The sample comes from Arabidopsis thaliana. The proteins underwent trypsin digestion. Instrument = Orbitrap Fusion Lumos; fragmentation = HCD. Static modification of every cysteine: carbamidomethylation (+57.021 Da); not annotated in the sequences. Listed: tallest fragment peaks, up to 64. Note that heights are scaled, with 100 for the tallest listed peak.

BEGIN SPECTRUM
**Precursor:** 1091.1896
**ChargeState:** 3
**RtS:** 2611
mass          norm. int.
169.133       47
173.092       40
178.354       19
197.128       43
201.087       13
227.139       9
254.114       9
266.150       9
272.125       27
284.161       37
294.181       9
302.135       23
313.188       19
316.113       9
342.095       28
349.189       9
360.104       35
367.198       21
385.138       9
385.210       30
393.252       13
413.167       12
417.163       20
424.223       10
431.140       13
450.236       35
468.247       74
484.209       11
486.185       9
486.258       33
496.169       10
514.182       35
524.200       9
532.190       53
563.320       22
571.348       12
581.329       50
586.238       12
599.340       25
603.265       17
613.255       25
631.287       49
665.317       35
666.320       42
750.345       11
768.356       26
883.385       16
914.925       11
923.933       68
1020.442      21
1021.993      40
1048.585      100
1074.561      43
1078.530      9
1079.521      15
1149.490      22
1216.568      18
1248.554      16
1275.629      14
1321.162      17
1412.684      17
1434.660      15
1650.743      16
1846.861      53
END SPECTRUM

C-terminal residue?
K (lysine).

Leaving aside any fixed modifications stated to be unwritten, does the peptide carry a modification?
None.

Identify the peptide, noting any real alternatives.
TAEDDVPVSTTIPVPVSESVVEHDHPEEEK - confident

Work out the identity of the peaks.
173.092 (b2) | 266.150 (internal-PVS-H2O) | 284.161 (internal-PVS) | 294.181 (internal-PVP) | 302.135 (b3) | 316.113 (internal-AED) | 342.095 (internal-EDD-H2O) | 360.104 (internal-EDD) | 385.210 (internal-PVST) | 393.252 (internal-PVPV) | 417.163 (b4) | 431.140 (internal-AEDD) | 486.258 (internal-PVSTT) | 514.182 (b5-H2O) | 532.190 (b5) | 599.340 (internal-PVSTTI) | 613.255 (b6-H2O) | 631.287 (y5) | 665.317 (y11-H2O²⁺) | 750.345 (y6-H2O) | 768.356 (y6) | 883.385 (y7) | 914.925 (y16-H2O²⁺) | 923.933 (y16²⁺) | 1020.442 (y8) | 1021.993 (y18²⁺) | 1078.530 (y19²⁺) | 1149.490 (y9) | 1248.554 (y10) | 1321.162 (y24²⁺) | 1434.660 (y12) | 1650.743 (y14) | 1846.861 (y16)

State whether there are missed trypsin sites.
No site was missed.

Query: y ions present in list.
y5, y6, y7, y8, y9, y10, y12, y14, y16, y18, y19 and y24.